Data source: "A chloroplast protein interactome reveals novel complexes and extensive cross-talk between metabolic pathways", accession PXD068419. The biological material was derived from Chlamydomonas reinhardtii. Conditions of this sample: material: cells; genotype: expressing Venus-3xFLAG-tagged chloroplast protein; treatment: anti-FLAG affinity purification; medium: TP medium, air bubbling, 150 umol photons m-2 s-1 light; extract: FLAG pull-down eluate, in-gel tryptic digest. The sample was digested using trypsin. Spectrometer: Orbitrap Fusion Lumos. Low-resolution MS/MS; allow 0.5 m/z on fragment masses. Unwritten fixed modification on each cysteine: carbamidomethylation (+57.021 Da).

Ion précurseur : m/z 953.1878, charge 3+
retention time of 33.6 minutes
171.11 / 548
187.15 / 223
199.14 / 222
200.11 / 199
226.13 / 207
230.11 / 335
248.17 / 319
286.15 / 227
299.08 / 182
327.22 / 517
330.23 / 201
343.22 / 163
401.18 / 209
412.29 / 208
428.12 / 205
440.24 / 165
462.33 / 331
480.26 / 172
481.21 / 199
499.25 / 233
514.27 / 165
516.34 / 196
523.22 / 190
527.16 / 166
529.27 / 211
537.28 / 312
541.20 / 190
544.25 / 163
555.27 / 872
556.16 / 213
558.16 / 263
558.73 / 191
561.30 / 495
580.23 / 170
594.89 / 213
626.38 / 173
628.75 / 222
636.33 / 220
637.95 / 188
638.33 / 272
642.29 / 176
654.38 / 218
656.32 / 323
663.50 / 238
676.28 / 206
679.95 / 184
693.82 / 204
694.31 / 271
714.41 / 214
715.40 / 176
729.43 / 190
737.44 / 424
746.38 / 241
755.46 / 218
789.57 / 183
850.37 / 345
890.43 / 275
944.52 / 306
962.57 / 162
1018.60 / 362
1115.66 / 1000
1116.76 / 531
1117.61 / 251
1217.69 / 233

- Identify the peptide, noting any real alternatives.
  VVTKTNATETNNLAALTPGATLDVTITK
Posterior probability: 99%

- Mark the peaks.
  y_11 1115.66, a_2 171.11, y_11 isotope 1116.76, y_5 561.30, y_10 1018.60, y_17++ 850.37, y_4 462.33, y_2 248.17, b_9 944.52, y_8 890.43, b_2 199.14, b_7 714.41, b_5 529.27, y_6 676.28, b_13++ 693.82, b_14++ 729.43, b_10++ 523.22, y_7 789.57, b_6-NH3 626.38, b_11++ 580.23, y_3-H2O 343.22

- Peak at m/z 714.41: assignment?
  m/z 714.41 corresponds to b_7, i.e. the first 7 residues (VVTKTNA), charge 1+.

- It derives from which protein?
  Small ribosomal subunit protein uS2c (rps2-1, O47027), residues 90 to 117 (shared; other genes: 1).

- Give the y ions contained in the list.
  y2, y4, y5, y6, y7, y8, y10, y11 and y17.

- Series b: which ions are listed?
  b2, b5, b7, b9, b10, b11, b13 and b14.